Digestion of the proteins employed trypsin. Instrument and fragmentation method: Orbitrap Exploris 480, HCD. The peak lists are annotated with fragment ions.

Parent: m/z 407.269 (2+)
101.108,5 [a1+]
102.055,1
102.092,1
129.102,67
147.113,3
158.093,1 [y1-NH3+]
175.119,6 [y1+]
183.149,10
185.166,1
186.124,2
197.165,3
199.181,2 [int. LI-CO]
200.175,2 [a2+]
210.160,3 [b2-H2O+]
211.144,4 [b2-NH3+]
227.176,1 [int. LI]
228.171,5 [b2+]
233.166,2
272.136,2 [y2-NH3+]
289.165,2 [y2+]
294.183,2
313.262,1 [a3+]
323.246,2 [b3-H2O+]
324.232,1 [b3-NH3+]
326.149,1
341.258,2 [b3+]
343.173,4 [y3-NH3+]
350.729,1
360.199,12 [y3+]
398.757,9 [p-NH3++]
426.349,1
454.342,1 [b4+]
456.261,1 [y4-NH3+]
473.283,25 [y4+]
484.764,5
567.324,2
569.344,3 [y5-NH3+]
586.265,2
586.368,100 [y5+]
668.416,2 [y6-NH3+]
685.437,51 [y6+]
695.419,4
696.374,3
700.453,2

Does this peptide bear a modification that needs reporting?
No, nothing to report.

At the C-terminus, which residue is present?
R (arginine).

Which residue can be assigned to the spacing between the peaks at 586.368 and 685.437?
Between the peaks lies a gap of 99.069, matching valine (V), for which the residue mass is 99.068.

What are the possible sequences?
#1 KVLIANR (prob. 0.99)

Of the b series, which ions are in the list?
b2, b3 and b4.

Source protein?
Pyruvate carboxylase subunit A (pycA, Q6M0D0, Methanococcus maripaludis), residues 4 to 10.

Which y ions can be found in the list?
y1, y2, y3, y4, y5 and y6.

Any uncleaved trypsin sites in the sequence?
1, on the C-terminal side of K1.